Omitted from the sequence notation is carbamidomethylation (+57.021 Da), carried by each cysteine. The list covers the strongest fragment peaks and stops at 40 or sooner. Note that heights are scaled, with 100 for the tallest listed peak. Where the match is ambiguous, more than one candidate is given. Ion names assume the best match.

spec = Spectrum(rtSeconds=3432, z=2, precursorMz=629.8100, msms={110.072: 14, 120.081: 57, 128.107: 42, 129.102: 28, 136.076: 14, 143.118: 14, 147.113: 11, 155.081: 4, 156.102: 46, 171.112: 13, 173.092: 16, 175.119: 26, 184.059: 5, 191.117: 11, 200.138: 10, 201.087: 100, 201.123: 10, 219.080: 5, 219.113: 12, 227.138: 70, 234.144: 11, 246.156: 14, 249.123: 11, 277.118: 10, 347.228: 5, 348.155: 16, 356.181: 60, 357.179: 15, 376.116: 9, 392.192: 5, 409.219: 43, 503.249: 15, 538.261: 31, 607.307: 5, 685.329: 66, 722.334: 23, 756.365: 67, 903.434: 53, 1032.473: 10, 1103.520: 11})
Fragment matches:
175.119 → y(1)
246.156 → y(2)
409.219 → y(3)
538.261 → y(4)
685.329 → y(5)
756.365 → y(6)
903.434 → y(7)
1032.473 → y(8)
1103.520 → y(9)
156.102 → b(1)
227.138 → b(2)
356.181 → b(3)
503.249 → b(4)
392.192 → y(3)-NH3
128.107 → a(1)
173.092 → AE-CO internal
191.117 → FA-CO internal
201.087 → AE internal
219.113 → FA internal
249.123 → EF-CO internal
277.118 → EF internal
348.155 → AEF internal
120.081 → imm. F
136.076 → imm. Y
First choice: (ac)-IAEFAFEYAR
Posterior probability: 0.99
Elemental formula: C60H83N13O17 | Monoisotopic mass: 1257.6030 Da | Mass error: +2.0 ppm | Intensity explained: 82% | Bonds covered: 9 of 9 | Taxon: Homo sapiens | Precursor neutral mass: 1257.605 Da | Order taken from the database: none

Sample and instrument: The biological source of the sample is Homo sapiens. Protease for the digest: trypsin. Fragmentation technique: HCD.